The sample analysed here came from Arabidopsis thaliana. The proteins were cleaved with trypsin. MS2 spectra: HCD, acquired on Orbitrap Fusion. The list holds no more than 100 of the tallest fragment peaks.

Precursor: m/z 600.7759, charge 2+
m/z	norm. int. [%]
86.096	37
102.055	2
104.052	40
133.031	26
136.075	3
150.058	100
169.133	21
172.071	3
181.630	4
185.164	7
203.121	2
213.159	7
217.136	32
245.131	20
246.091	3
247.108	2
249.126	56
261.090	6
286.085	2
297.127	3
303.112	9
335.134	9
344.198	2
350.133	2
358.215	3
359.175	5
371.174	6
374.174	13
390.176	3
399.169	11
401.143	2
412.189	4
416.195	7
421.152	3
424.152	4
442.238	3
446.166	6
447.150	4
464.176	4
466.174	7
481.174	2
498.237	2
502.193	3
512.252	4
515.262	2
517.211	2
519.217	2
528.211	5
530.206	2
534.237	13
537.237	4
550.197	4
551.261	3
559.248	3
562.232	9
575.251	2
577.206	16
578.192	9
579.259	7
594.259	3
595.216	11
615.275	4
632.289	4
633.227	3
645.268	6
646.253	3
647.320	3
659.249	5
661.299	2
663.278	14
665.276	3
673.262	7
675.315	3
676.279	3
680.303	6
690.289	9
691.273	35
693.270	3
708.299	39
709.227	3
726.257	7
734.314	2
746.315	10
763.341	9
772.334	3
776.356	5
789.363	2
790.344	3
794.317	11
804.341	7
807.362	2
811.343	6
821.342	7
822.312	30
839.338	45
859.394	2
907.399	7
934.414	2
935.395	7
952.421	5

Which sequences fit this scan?
LMEYGNMLVM
Match confidence: 0.99

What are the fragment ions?
y1: 150.058
y2: 249.126
b2: 245.131
b3: 374.174
b4: 537.237
b5: 594.259
b6: 708.299
b7: 839.338
b8: 952.421
y3-H2O: 344.198
b6-H2O: 690.289
b6-NH3: 691.273
b7-NH3: 822.312
b8-H2O: 934.414
b8-NH3: 935.395
a2: 217.136
a6: 680.303
a7: 811.343
int. GN: 172.071
int. LV-CO: 185.164
int. LV: 213.159
int. NM: 246.091
int. ME: 261.090
int. GNM: 303.112
int. YGN: 335.134
int. EYG: 350.133
int. NML: 359.175
int. GNML: 416.195
int. MEY: 424.152
int. EYGN: 464.176
int. YGNM: 466.174
int. MEYG: 481.174
L/I immonium: 86.096
E immonium: 102.055
M immonium: 104.052
Y immonium: 136.075

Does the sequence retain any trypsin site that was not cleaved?
The peptide contains none.

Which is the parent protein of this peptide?
Ribulose bisphosphate carboxylase/oxygenase activase, chloroplastic (RCA, P10896), residues 393 to 402 (shared; other genes: 1).

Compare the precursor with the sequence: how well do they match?
Referenced to the computed m/z of 600.7767, the error is -1.4 ppm.

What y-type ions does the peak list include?
y1 and y2.